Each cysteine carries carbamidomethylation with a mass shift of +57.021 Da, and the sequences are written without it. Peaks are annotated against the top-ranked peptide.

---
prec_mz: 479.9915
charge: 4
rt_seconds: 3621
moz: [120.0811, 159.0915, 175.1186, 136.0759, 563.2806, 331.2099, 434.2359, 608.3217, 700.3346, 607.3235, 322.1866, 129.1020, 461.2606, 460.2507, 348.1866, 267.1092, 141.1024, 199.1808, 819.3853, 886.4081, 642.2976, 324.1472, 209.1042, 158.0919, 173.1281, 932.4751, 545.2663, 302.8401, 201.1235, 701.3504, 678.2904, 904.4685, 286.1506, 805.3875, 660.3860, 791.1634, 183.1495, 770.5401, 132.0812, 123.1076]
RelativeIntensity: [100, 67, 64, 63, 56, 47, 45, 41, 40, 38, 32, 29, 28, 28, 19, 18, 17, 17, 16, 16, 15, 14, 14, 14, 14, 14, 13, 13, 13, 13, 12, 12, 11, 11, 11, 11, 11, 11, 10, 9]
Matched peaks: 175.1186 (y(1) +R) | 434.2359 (y(4) +STA) | 563.2806 (y(5) +E) | 700.3346 (y(6) +H) | 886.4081 (y(7) +W) | 642.2976 (b(5)) | 158.0919 (y(1)-NH3) | 209.1042 (y(4)-NH3²⁺) | 545.2663 (y(5)-H2O) | 201.1235 (a(2)) | 267.1092 (HE internal) | 286.1506 (ER internal) | 324.1472 (WH internal) | 136.0759 (Y immonium) | 159.0915 (W immonium)
Likeliest peptide: VERPCYLIWHESTAR
P(correct): 90%
PTMs: only the fixed ones | Elemental formula: C85H129N25O24S | Calculated monoisotopic mass: 1915.9363 Da | Intensity explained: 45% | Bonds covered: 6 of 14 | Protein: LysR-family transcriptional regulator (leuO, B4F123) | Taxon: Proteus mirabilis

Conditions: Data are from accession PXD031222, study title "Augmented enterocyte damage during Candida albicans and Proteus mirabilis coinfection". The study's record names Candida albicans and Proteus mirabilis HI4320. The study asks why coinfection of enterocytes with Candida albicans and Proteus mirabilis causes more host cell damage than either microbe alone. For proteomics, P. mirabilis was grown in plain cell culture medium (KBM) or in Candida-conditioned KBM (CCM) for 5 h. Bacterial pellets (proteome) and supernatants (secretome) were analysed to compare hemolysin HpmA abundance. Sample details: strain: HI4320; medium: KBM cell culture medium; treatment: none (unconditioned medium); time: 5 h. Proteins were proteolysed with trypsin. Spectrometer: Q Exactive HF.